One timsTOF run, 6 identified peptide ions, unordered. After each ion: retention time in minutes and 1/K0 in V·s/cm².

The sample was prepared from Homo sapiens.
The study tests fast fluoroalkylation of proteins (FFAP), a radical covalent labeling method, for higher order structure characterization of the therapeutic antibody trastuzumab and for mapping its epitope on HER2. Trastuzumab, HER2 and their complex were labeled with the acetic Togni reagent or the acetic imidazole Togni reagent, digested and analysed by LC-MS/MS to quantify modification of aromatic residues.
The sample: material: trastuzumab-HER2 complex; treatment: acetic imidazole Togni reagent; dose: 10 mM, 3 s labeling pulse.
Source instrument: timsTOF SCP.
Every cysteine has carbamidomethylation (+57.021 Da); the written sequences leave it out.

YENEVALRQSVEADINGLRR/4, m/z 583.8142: 25.0 min, 1/K0 0.853
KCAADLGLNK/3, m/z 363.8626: 10.6 min, 1/K0 0.713
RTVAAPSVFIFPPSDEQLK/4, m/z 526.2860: 28.7 min, 1/K0 0.818
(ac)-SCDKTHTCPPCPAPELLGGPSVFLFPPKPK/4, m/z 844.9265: 30.5 min, 1/K0 1.108
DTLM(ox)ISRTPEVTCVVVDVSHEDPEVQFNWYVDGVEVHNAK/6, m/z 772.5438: 31.3 min, 1/K0 1.016
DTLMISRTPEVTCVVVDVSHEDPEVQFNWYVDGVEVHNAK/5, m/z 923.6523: 31.8 min, 1/K0 1.096